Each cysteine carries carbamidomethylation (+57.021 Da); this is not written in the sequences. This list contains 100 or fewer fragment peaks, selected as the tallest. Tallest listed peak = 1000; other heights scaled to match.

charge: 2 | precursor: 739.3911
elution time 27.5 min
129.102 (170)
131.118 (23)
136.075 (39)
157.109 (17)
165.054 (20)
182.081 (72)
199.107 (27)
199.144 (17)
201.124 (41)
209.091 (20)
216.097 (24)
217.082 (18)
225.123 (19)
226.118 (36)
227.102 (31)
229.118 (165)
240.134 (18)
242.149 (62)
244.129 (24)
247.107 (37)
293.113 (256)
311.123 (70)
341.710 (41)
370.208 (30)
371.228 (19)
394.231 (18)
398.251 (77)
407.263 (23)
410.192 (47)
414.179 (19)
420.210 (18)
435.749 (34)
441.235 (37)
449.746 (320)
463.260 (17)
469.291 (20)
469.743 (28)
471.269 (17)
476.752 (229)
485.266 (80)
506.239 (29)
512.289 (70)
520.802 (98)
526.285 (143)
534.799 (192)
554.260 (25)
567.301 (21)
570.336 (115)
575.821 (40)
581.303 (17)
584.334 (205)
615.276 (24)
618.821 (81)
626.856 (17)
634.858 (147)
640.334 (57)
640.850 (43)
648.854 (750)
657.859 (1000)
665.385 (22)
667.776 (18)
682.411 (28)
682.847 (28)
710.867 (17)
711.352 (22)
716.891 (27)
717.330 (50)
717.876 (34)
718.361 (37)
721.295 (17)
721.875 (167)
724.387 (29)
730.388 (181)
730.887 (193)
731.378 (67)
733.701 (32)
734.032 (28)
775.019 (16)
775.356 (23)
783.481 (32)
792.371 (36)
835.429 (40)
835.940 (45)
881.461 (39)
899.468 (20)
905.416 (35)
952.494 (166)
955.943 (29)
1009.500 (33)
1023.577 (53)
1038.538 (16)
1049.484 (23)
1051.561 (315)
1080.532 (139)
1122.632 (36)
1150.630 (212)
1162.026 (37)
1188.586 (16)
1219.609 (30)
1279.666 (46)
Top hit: LQRAGRSEAVVEY, 0.99
Elemental formula: C63H104N20O21
Bond coverage: 10 of 12
Protein: Staphylococcal nuclease domain-containing protein 1 (SND1, Q7KZF4)
Order taken from the database: G5-R6, S7-E8
Peaks accounted for: imm. Y = 136.08, y_1 = 182.08, int. VV = 199.14, int. VE-CO = 201.12, int. SE = 217.08, b_2-NH3 = 225.12, int. VE = 229.12, b_2 = 242.15, y_2-H2O = 293.11, y_2 = 311.12, b_6(2+) = 341.71, b_3 = 398.25, y_3 = 410.19, b_8-NH3(2+) = 441.24, b_8(2+) = 449.75, b_4 = 469.29, b_9-NH3(2+) = 476.75, b_9(2+) = 485.27, b_10-NH3(2+) = 526.29, b_10(2+) = 534.80, b_11-NH3(2+) = 575.82, b_11(2+) = 584.33, y_11(2+) = 618.82, b_12(2+) = 648.85, b_6-NH3 = 665.39, b_6 = 682.41, y_12(2+) = 682.85, prec-H2O(2+) = 730.39, prec-H2O(2+)+i = 730.89, b_8-NH3 = 881.46, b_9-NH3 = 952.49, y_9 = 1009.50, b_10-NH3 = 1051.56, y_10 = 1080.53, b_11-NH3 = 1150.63, y_11-NH3 = 1219.61, b_12-NH3 = 1279.67

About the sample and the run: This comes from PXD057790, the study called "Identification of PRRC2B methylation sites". Organism(s): Homo sapiens. Conditions of this sample: strain: HEK 293T; extract: chymotrypsin digest. Digested with chymotrypsin. Instrument used: Q Exactive. Fragmentation used: HCD.